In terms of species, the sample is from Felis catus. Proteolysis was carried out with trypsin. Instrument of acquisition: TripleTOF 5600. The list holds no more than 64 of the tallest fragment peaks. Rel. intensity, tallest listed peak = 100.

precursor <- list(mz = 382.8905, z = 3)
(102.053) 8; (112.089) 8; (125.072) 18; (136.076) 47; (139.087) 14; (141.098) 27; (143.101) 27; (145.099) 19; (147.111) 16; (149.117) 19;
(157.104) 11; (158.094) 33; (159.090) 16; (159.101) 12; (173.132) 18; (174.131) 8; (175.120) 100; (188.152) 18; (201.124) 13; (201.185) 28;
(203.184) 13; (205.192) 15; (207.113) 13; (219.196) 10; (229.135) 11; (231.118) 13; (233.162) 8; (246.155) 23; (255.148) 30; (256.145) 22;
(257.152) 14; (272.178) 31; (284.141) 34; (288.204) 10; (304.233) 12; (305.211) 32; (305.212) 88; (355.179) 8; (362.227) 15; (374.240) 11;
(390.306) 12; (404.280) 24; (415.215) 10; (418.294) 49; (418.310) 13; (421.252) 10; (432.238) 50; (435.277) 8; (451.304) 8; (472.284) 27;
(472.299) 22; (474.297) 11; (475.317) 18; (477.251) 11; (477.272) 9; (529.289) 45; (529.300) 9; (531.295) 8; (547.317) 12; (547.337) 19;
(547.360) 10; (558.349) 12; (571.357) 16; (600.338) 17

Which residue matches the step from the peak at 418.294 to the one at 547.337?
With a residue mass of 129.043, glutamate (E) matches the gap of 129.043.

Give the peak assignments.
175.120 (y1) | 246.155 (y2) | 432.238 (y3) | 529.289 (y4) | 418.294 (b1) | 547.337 (b2) | 158.094 (y1-NH3) | 415.215 (y3-NH3) | 390.306 (a1) | 355.179 (int. APW) | 159.090 (immonium W) | 305.212 (whole tag)

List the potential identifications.
(itraq8)-IEAPWAR
Match probability: 0.99

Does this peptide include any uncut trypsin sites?
Missed cleavages: none.

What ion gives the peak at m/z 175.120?
The peak at m/z 175.120 is y1: the last residue (R), charge 1+.

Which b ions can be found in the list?
b1 and b2.

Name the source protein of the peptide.
Large ribosomal subunit protein bL17m (MRPL17, A0ABI7ZAB8), residues 71 to 77.